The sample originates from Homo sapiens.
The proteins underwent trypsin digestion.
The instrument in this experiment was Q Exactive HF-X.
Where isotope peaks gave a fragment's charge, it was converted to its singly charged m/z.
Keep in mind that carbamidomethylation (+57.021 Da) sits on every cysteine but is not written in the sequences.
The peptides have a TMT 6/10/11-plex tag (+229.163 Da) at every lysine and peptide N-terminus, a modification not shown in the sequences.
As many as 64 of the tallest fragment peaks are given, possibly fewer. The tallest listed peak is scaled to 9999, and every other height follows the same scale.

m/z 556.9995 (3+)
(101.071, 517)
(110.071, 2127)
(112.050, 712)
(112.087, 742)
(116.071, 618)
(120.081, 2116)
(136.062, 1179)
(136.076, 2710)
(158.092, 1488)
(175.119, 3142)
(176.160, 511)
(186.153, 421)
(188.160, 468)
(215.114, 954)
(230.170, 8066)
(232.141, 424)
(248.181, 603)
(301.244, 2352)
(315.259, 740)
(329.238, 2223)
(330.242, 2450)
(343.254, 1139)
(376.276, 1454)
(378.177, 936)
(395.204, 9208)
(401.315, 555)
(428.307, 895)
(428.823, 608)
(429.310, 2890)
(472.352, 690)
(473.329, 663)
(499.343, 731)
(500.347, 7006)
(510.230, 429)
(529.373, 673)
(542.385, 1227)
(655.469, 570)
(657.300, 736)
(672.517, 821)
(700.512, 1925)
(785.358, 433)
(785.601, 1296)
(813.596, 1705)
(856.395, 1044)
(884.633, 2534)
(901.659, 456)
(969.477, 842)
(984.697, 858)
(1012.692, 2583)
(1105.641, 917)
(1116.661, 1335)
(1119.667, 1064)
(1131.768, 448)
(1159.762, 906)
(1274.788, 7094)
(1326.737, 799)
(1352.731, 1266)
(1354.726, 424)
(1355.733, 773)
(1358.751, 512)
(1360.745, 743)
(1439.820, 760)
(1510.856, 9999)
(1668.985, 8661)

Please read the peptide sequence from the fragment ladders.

The precursor sits at m/z 556.9995 with charge 3+, so the neutral mass is 1667.977 Da.

The y-ion series, read from the C-terminus, with a start of 19.018 (water plus a proton):
y1 175.119: +156.101 = R
y2 232.141: +57.022 = G
y3 395.204: +163.063 = Y
y4 510.230: +115.026 = D
y5 657.300: +147.070 = F
y6 785.358: +128.058 = Q
y7 856.395: +71.037 = A
y8 969.477: +113.082 = L/I
y9 1326.737: +357.260 = K(+229.16)
Spacing between the final y ion and MH+: 342.25 = L/I with the terminal +229.16

b series, read from the N-terminus, beginning at a proton (1.007):
b1 343.254: +342.247 = L/I with the terminal +229.16
b2 700.512: +357.258 = K(+229.16)
b3 813.596: +113.084 = L/I
b4 884.633: +71.037 = A
b5 1012.692: +128.059 = Q
b6 1159.762: +147.070 = F
b7 1274.788: +115.026 = D
Remaining mass between the last b ion and MH+ - H2O: 376.19 = a stretch that the mass alone does not identify

Spectrum assigned to LKLAQFDYGR (calc. 1667.976 Da). The ladders do not distinguish L from I.

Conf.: 0.99
Explained peaks: imm Q (101.07); imm R-NH3 (112.09); imm F (120.08); imm Y (136.08); y1-NH3 (158.09); y1 (175.12); y2-NH3 (215.11); whole tag (230.17); y2 (232.14); a1 (315.26); b1 (343.25); y3-NH3 (378.18); y3 (395.20); y4 (510.23); internal KLA (542.39); y5 (657.30); a2 (672.52); b2 (700.51); y6 (785.36); a3 (785.60); b3 (813.60); y7 (856.40); b4 (884.63); y8 (969.48); a5 (984.70); b5 (1012.69); a6 (1131.77); b6 (1159.76); b7 (1274.79); y9 (1326.74); precursor (1668.99)